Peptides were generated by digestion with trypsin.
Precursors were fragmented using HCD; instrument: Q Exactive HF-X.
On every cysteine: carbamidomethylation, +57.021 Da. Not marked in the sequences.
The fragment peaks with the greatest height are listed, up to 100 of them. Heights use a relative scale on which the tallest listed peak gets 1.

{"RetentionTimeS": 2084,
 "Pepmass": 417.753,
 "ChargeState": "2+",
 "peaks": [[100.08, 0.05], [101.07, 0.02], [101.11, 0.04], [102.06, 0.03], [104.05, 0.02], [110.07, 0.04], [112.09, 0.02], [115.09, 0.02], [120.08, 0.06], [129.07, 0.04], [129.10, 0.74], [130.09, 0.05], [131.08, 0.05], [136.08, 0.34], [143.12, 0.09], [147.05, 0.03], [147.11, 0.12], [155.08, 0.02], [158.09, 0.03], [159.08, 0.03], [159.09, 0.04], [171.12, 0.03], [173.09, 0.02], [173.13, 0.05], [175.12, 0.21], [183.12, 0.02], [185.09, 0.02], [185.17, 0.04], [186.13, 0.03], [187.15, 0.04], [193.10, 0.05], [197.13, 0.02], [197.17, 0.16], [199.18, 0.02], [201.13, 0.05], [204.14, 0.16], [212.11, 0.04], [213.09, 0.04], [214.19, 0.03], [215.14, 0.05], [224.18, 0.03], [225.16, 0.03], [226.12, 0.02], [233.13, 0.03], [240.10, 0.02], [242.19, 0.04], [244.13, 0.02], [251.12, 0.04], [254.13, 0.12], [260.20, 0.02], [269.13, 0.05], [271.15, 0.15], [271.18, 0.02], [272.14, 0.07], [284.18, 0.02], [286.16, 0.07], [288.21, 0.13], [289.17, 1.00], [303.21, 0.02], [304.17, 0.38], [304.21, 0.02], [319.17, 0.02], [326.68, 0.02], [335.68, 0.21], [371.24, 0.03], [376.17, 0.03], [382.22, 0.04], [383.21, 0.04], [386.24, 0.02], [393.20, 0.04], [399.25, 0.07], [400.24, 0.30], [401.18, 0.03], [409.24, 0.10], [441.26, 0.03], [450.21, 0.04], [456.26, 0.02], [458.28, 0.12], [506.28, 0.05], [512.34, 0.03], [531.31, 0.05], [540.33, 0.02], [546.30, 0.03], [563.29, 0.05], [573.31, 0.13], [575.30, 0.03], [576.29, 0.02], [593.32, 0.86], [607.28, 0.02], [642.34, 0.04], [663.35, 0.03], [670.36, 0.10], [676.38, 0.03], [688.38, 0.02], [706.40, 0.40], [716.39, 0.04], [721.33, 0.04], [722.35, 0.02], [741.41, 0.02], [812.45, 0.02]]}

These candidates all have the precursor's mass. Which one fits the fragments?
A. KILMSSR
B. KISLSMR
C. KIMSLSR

Option: B; peptide: KISLSMR.

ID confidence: firm
Annotated peaks: y1 (175.12) | y3 (393.20) | y4 (506.28) | y5 (593.32) | y6 (706.40) | b2 (242.19) | y1-17 (158.09) | y3-17 (376.17) | y5-18 (575.30) | y5-17 (576.29) | y6-18 (688.38) | b2-18 (224.18) | b2-17 (225.16) | a1 (101.11) | a2 (214.19) | prec-17(2+) (409.24) | Imm-M (104.05) | Imm-R-17 (112.09)